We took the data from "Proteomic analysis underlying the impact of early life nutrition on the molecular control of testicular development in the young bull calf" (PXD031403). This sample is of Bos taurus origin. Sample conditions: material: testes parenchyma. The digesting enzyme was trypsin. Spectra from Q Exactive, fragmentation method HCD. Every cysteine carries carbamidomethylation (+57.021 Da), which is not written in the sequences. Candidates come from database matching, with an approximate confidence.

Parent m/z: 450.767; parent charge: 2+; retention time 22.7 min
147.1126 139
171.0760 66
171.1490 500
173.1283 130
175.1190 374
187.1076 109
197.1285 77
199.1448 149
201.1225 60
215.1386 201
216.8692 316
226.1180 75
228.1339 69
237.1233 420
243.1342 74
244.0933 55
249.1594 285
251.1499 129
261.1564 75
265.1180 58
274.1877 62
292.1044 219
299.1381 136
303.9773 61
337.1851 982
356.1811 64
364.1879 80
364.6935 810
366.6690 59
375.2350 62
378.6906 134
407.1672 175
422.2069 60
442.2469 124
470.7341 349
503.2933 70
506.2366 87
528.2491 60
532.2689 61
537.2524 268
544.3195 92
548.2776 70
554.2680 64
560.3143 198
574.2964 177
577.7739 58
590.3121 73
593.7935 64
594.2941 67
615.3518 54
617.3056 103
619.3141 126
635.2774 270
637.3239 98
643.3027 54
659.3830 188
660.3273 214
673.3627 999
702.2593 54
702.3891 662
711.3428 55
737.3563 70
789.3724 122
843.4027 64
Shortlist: {"VVSAAVQAR": "very likely, 95%"}
Modifications: none
Elemental formula: C38H69N13O12
Calculated mass: 899.5189 Da
Intensity explained: 16%
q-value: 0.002
Source protein: RAB3 GTPase activating non-catalytic protein subunit 2 (RAB3GAP2, A0AAA9T768)
Protein's organism: Bos taurus
Measured neutral mass: 899.519 Da
Ion assignments:
147.1126 139 ?
171.0760 66 ?
171.1490 500 a2
173.1283 130 ?
175.1190 374 y1
187.1076 109 ?
197.1285 77 ?
199.1448 149 b2
201.1225 60 ?
215.1386 201 ?
216.8692 316 ?
226.1180 75 ?
228.1339 69 ?
237.1233 420 ?
243.1342 74 ?
244.0933 55 ?
249.1594 285 ?
251.1499 129 ?
261.1564 75 ?
265.1180 58 ?
274.1877 62 ?
292.1044 219 ?
299.1381 136 ?
303.9773 61 ?
337.1851 982 ?
356.1811 64 ?
364.1879 80 ?
364.6935 810 ?
366.6690 59 ?
375.2350 62 ?
378.6906 134 ?
407.1672 175 ?
422.2069 60 ?
442.2469 124 ?
470.7341 349 ?
503.2933 70 ?
506.2366 87 ?
528.2491 60 ?
532.2689 61 ?
537.2524 268 ?
544.3195 92 y5
548.2776 70 ?
554.2680 64 ?
560.3143 198 ?
574.2964 177 ?
577.7739 58 ?
590.3121 73 ?
593.7935 64 ?
594.2941 67 ?
615.3518 54 y6
617.3056 103 ?
619.3141 126 ?
635.2774 270 ?
637.3239 98 ?
643.3027 54 ?
659.3830 188 ?
660.3273 214 ?
673.3627 999 ?
702.2593 54 ?
702.3891 662 y7
711.3428 55 ?
737.3563 70 ?
789.3724 122 ?
843.4027 64 ?